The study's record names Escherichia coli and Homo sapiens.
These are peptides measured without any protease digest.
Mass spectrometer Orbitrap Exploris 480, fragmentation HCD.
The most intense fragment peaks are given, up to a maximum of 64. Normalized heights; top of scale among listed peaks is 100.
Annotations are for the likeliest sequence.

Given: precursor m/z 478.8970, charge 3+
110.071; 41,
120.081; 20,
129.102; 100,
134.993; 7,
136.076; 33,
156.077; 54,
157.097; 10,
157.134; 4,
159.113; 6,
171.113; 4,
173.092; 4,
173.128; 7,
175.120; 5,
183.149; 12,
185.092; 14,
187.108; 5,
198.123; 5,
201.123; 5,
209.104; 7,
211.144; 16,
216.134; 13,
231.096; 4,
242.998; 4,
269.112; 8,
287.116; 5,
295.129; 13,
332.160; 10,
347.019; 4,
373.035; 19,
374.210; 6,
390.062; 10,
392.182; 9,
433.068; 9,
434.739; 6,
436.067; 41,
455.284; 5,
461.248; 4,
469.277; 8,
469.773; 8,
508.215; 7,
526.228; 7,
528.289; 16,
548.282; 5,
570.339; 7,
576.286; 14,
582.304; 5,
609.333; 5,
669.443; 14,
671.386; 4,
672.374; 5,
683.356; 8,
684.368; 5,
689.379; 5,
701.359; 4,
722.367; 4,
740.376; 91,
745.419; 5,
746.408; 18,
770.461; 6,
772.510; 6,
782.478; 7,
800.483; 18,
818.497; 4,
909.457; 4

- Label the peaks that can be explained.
  - 156.08: y1 +H
- 576.29: y4 +YRT
- 689.38: y5 +L
- 746.41: y6 +G
- 909.46: y7 +Y
- 209.10: b2 +HA
- 526.23: b5 +EST
- 508.22: b5-H2O
- 110.07: H immonium
- 136.08: Y immonium

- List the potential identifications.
  HAESTYGLYRTH, 0.99

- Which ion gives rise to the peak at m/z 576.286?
  m/z 576.286 represents y4, namely the last 4 residues (YRTH), charge 1+.